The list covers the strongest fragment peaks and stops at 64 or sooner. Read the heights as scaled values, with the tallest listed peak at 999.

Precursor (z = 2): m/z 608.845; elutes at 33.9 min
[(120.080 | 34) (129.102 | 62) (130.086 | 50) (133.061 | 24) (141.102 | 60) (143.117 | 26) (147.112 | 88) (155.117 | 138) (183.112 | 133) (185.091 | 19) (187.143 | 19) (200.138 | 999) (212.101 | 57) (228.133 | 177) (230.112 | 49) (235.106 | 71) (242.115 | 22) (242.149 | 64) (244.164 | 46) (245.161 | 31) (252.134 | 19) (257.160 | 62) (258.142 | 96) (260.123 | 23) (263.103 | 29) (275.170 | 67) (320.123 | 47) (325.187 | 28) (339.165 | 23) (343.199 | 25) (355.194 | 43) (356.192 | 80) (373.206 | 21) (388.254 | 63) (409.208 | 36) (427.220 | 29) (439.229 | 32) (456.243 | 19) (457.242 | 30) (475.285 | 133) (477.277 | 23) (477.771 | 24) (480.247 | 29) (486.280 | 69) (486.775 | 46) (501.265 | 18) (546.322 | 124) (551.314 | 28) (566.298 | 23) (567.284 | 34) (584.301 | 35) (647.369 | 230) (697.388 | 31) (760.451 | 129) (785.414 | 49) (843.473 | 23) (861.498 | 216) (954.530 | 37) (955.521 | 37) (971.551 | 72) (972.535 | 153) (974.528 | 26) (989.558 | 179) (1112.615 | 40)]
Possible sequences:
1. NIQTLTASLQK (confidence 99%)
Modified residues: none | Backbone bonds with an ion: 9 of 10 | Stretches of unproven order: N1-I2
What each peak is: 129.102 [y1-H2O]; 130.086 [y1-NH3]; 147.112 [y1]; 200.138 [a2]; 212.101 [internal-QT-H2O]; 228.133 [b2]; 230.112 [internal-QT]; 242.149 [internal-IQ]; 257.160 [y2-H2O]; 258.142 [y2-NH3]; 260.123 [internal-TAS]; 275.170 [y2]; 325.187 [internal-IQT-H2O]; 339.165 [b3-NH3]; 343.199 [internal-IQT]; 356.192 [b3]; 373.206 [internal-LTAS]; 388.254 [y3]; 439.229 [b4-H2O]; 457.242 [b4]; 475.285 [y4]; 486.280 [y9-H2O²⁺]; 546.322 [y5]; 647.369 [y6]; 760.451 [y7]; 861.498 [y8]; 971.551 [y9-H2O]; 972.535 [y9-NH3]; 989.558 [y9]

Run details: Proteins were subjected to digestion with trypsin. MS instrument: Orbitrap Exploris 480 | fragmentation: HCD.